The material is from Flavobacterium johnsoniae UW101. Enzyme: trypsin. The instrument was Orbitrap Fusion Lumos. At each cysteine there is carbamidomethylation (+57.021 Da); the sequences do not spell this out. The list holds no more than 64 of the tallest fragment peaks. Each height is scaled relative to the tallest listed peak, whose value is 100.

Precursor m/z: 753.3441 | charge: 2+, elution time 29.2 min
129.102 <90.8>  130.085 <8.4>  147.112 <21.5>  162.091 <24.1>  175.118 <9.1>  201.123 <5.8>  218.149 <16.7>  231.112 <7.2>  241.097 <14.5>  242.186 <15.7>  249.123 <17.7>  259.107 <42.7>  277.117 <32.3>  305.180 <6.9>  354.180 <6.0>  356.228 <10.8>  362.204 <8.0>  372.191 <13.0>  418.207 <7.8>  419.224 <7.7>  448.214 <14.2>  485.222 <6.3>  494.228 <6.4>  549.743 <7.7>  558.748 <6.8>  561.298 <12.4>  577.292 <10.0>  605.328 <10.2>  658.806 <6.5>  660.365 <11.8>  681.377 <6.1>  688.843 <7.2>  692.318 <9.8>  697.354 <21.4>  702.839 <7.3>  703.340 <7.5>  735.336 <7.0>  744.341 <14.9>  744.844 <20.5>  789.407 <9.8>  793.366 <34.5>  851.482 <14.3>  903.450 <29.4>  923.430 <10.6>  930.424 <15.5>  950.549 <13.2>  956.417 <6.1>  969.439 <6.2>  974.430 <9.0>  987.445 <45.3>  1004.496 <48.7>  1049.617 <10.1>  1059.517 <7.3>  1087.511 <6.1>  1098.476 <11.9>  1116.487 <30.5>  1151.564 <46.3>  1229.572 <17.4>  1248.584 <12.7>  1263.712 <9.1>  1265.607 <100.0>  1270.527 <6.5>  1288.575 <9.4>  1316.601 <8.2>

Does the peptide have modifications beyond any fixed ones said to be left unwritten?
Yes, the peptide carries acetylation on the N-terminus.

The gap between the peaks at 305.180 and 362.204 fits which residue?
They sit 57.024 apart, and that matches glycine (G) (residue mass 57.021).

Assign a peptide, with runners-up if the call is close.
[Acetyl]-FSIEGHTDNTGSAK (0.90)

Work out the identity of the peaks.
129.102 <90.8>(y1-H2O)  130.085 <8.4>(y1-NH3)  147.112 <21.5>(y1)  162.091 <24.1>(a1)  175.118 <9.1>(?)  201.123 <5.8>(y2-NH3)  218.149 <16.7>(y2)  231.112 <7.2>(?)  241.097 <14.5>(?)  242.186 <15.7>(?)  249.123 <17.7>(a2)  259.107 <42.7>(b2-H2O)  277.117 <32.3>(b2)  305.180 <6.9>(y3)  354.180 <6.0>(?)  356.228 <10.8>(?)  362.204 <8.0>(y4)  372.191 <13.0>(b3-H2O)  418.207 <7.8>(?)  419.224 <7.7>(?)  448.214 <14.2>(?)  485.222 <6.3>(y10-H2O++)  494.228 <6.4>(y10++)  549.743 <7.7>(y11-H2O++)  558.748 <6.8>(y11++)  561.298 <12.4>(?)  577.292 <10.0>(y6)  605.328 <10.2>(?)  658.806 <6.5>(y13++)  660.365 <11.8>(?)  681.377 <6.1>(?)  688.843 <7.2>(?)  692.318 <9.8>(y7)  697.354 <21.4>(?)  702.839 <7.3>(?)  703.340 <7.5>(?)  735.336 <7.0>(?)  744.341 <14.9>(parent-H2O++)  744.844 <20.5>(parent-H2O++ isotope)  789.407 <9.8>(?)  793.366 <34.5>(y8)  851.482 <14.3>(?)  903.450 <29.4>(?)  923.430 <10.6>(?)  930.424 <15.5>(y9)  950.549 <13.2>(?)  956.417 <6.1>(?)  969.439 <6.2>(y10-H2O)  974.430 <9.0>(?)  987.445 <45.3>(y10)  1004.496 <48.7>(?)  1049.617 <10.1>(?)  1059.517 <7.3>(?)  1087.511 <6.1>(?)  1098.476 <11.9>(y11-H2O)  1116.487 <30.5>(y11)  1151.564 <46.3>(?)  1229.572 <17.4>(y12)  1248.584 <12.7>(?)  1263.712 <9.1>(?)  1265.607 <100.0>(?)  1270.527 <6.5>(b12-H2O)  1288.575 <9.4>(?)  1316.601 <8.2>(y13)

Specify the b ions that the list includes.
b2.

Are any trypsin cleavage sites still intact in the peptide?
The peptide contains none.

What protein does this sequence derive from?
OmpA/MotB domain protein (Fjoh_0697, A5FM39), residues 408 to 421.

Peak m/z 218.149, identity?
Peak m/z 218.149 -> y2: the last 2 residues (AK), charge 1+.